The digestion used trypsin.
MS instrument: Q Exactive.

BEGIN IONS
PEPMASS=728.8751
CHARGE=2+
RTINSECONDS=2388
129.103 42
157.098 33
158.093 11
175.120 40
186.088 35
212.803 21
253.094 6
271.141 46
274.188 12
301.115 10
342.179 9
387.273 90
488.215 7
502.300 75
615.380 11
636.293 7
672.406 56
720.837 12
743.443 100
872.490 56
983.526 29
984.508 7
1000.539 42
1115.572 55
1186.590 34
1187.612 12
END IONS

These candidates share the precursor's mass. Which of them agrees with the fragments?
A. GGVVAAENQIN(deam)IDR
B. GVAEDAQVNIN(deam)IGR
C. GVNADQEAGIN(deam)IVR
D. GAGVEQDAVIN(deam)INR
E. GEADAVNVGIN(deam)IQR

Choose C, GVNADQEAGIN(deam)IVR.

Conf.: 99%
Peak annotations: 129.103 -> a(2)+ | 157.098 -> b(2)+ | 158.093 -> y(1)-NH3+ | 175.120 -> y(1)+ | 186.088 -> NA internal | 271.141 -> b(3)+ | 274.188 -> y(2)+ | 301.115 -> NAD internal | 342.179 -> b(4)+ | 387.273 -> y(3)+ | 502.300 -> y(4)+ | 615.380 -> y(5)+ | 672.406 -> y(6)+ | 743.443 -> y(7)+ | 872.490 -> y(8)+ | 983.526 -> y(9)-NH3+ | 1000.539 -> y(9)+ | 1115.572 -> y(10)+